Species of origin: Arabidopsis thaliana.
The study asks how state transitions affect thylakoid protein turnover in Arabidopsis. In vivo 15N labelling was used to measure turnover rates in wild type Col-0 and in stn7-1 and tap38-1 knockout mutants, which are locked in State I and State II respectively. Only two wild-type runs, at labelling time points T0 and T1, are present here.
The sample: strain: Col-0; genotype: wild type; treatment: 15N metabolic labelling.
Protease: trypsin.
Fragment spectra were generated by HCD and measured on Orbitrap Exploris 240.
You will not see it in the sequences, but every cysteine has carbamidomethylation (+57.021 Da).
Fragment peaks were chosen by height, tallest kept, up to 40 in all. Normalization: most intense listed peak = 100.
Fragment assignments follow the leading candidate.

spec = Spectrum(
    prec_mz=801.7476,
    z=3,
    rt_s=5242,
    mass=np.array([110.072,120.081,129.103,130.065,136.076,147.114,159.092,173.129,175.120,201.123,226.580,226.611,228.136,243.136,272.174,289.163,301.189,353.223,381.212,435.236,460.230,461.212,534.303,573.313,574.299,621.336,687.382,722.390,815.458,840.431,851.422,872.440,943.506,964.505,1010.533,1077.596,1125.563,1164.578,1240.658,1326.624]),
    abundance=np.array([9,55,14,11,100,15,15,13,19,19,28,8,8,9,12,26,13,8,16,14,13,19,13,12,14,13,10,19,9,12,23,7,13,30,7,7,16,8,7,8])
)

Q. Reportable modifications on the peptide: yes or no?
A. No, there is none to report.

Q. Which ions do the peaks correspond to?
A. 175.12 is y1 +R, 272.17 is y2 +P, 435.24 is y3 +Y, 534.30 is y4 +V, 621.34 is y5 +S, 722.39 is y6 +T, 851.42 is y7 +E, 964.51 is y8 +L, 1077.60 is y9 +I, 1240.66 is y10 +Y, 201.12 is b2 +SL, 872.44 is b8, 1326.62 is b11 +YQY, 173.13 is a2, 243.14 is internal-LE, 136.08 is imm(Y)

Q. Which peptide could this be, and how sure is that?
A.
* SLLQSDDLYQYILETSVYPR (prob. 0.99)

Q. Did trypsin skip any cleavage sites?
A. No.